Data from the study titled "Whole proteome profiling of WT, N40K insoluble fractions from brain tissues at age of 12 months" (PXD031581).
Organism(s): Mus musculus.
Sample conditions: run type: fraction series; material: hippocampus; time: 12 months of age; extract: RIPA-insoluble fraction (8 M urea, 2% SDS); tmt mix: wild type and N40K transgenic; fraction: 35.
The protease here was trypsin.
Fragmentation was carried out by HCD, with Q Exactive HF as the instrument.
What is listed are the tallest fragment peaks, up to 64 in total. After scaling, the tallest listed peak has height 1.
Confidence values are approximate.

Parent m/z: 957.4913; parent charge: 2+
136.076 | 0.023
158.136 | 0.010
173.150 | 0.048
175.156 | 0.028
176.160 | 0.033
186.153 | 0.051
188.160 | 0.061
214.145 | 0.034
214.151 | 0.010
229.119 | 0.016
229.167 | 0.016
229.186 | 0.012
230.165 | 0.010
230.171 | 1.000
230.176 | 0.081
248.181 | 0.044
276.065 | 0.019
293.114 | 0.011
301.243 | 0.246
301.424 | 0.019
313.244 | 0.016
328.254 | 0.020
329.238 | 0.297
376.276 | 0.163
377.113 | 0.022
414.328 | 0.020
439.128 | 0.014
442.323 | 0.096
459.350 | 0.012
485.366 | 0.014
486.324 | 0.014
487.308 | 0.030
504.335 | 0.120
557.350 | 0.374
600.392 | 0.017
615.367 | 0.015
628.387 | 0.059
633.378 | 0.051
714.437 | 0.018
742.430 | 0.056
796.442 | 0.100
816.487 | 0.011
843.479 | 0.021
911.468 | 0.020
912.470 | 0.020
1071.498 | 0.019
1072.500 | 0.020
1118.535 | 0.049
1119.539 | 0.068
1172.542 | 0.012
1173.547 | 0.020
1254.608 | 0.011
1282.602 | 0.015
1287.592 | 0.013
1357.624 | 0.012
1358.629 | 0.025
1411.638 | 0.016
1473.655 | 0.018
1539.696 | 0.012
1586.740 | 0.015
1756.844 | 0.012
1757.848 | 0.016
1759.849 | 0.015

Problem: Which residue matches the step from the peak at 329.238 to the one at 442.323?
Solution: The observed gap, 113.085, agrees with the residue mass of leucine or isoleucine (L/I), 113.084.

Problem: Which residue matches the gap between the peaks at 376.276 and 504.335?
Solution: Peak-to-peak difference 128.059; matches glutamine (Q), residue mass 128.059.

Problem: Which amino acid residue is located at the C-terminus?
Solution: Lysine [K].

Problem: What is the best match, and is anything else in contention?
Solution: {"[TMT6plex]-VLDANTC[Carbamidomethyl]DYEQK[TMT6plex]": "firm"}

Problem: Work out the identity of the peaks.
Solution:
mz,ion
376.276,y1
504.335,y2
633.378,y3
796.442,y4
911.468,y5
1071.498,y6
1172.542,y7
1357.624,y9
329.238,b1
442.323,b2
557.350,b3
628.387,b4
742.430,b5
843.479,b6
1118.535,b8
486.324,y2-H2O
487.308,y2-NH3
615.367,y3-H2O
301.243,a1
414.328,a2
600.392,a4
714.437,a5
229.119,internal-LD
276.065,internal-C[Carbamidomethyl]D
293.114,internal-YE
377.113,internal-TC[Carbamidomethyl]D
439.128,internal-C[Carbamidomethyl]DY
136.076,imm. Y
230.171,whole tag
912.470,y5 iso1
1072.500,y6 iso1
1119.539,b8 iso1